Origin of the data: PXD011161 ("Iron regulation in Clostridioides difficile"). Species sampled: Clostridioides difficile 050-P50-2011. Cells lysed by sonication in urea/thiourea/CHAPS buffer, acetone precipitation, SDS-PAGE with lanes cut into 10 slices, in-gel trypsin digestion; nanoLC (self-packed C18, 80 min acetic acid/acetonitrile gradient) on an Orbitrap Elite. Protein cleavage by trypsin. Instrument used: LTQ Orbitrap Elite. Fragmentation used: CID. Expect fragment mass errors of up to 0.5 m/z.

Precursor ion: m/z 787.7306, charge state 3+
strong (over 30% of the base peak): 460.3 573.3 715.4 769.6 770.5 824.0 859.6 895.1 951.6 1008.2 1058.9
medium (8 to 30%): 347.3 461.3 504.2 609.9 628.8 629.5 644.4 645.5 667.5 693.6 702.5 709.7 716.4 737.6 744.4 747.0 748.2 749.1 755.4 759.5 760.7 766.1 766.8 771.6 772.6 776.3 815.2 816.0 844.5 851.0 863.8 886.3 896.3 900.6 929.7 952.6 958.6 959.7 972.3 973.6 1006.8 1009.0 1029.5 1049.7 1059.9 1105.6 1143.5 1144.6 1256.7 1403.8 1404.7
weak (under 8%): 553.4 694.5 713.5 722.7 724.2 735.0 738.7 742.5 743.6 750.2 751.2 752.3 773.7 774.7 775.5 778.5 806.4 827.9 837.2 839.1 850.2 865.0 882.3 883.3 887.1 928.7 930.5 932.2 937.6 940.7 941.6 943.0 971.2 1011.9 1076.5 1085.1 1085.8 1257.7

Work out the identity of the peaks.
* 347.3 = y3
* 460.3 = y4
* 461.3 = y4 isotope
* 504.2 = b5
* 553.4 = y10^2
* 573.3 = y5
* 609.9 = y11^2
* 628.8 = b12^2
* 644.4 = y6
* 645.5 = y6 isotope
* 693.6 = b13-H2O^2
* 702.5 = b13^2
* 715.4 = y7
* 716.4 = y7 isotope
* 759.5 = b14^2
* 824.0 = b15^2
* 844.5 = y8
* 859.6 = b16^2
* 895.1 = b17^2
* 900.6 = b9
* 929.7 = y17^2
* 951.6 = b18^2
* 958.6 = y9
* 959.7 = y9 isotope
* 1008.2 = b19^2
* 1029.5 = b10
* 1049.7 = b20-H2O^2
* 1058.9 = b20^2
* 1085.1 = b21-H2O^2
* 1105.6 = y10
* 1143.5 = b11
* 1144.6 = b11 isotope
* 1256.7 = b12
* 1257.7 = b12 isotope

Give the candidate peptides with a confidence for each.
TPGFTPADIENLM(ox)NEAAILTAR
Confidence: 99%

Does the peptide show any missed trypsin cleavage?
The peptide contains none.

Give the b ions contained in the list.
b5, b9, b10, b11, b12, b13, b14, b15, b16, b17, b18, b19 and b20.